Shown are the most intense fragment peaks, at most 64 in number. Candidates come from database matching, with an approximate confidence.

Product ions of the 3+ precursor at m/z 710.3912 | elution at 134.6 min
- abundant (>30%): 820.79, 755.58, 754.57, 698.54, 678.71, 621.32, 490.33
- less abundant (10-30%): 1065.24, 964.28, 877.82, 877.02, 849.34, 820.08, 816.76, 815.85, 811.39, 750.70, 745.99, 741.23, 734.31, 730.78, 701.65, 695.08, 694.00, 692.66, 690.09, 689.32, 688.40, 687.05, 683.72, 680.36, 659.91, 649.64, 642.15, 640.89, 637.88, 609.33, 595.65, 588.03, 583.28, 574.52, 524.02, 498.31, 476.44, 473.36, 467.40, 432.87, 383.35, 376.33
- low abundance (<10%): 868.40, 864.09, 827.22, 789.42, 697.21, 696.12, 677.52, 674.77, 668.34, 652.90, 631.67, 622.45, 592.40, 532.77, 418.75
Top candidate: (tmt)-LEHVGVSLTDDLMNK(tmt)
Confidence in the match: almost certain
Also possible: -
PTMs: a TMT 6/10/11-plex tag on the N-terminus and a TMT 6/10/11-plex tag on K15 | Precursor error: -4.0 ppm | Matched intensity: 38% | Bonds covered: 11 of 14 | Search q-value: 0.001 | Protein match: FAST kinase domain-containing protein 5, mitochondrial (FASTKD5, Q7L8L6) | Location: 618-632 | Order taken from the database: L1-H3, V4-G5
Interpreted peaks: y1 = 376.33, b5++ = 383.35, b6++ = 432.87, b7-H2O++ = 467.40, b7++ = 476.44, y2 = 490.33, b8++ = 532.77, b9-H2O++ = 574.52, b9++ = 583.28, b3 = 609.33, y3 = 621.32, y3 13C = 622.45, b10++ = 640.89, a4 = 680.36, b11++ = 698.54, y4 = 734.31, b13++ = 820.79, y5 = 849.34, b14-H2O++ = 868.40

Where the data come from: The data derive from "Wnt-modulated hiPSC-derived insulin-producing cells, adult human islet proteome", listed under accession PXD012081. The sample comes from Homo sapiens. Conditions of this sample: run type: fraction series; material: hiPSC-derived pancreatic endocrine cells and adult pancreatic islets (mixed in TMT pool); extract: basic pH reversed-phase peptide fraction. Protease: trypsin. How were the spectra acquired? On Orbitrap Fusion, using CID. Fragment masses are of low resolution, good to about 0.5 m/z.